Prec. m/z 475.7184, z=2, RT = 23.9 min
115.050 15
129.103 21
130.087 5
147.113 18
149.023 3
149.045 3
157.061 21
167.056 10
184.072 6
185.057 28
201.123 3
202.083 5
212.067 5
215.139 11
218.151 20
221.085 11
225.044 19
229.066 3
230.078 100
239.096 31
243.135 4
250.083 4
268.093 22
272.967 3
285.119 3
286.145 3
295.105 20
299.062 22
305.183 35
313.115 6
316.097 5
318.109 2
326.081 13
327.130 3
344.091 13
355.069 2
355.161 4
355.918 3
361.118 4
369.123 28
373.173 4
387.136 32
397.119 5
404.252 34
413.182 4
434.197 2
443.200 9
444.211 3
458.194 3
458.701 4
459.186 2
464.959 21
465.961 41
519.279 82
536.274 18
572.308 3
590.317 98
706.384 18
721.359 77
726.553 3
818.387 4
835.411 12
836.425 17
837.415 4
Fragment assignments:
147.113 → y1 +K
218.151 → y2 +A
305.183 → y3 +S
404.252 → y4 +V
519.279 → y5 +D
590.317 → y6 +A
721.359 → y7 +M
230.078 → b2 +N(deam)N
361.118 → b3 +M
129.103 → y1-H2O
130.087 → y1-NH3
201.123 → y2-NH3
572.308 → y6-H2O
212.067 → b2-H2O
344.091 → b3-NH3
202.083 → a2
373.173 → int ADVS
Best candidate: N(deam)NMADVSAK
Posterior probability: 0.65
Competing matches: NN(deam)MADVSAK, 0.35
From protein: RUS family member 1 (RUSF1, Q96GQ5); Location: 222-230; Taxon: Homo sapiens; Observed mass: 949.422 Da

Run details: Sample species: Homo sapiens. Enzymatic digestion was performed using trypsin. Acquired with HCD fragmentation.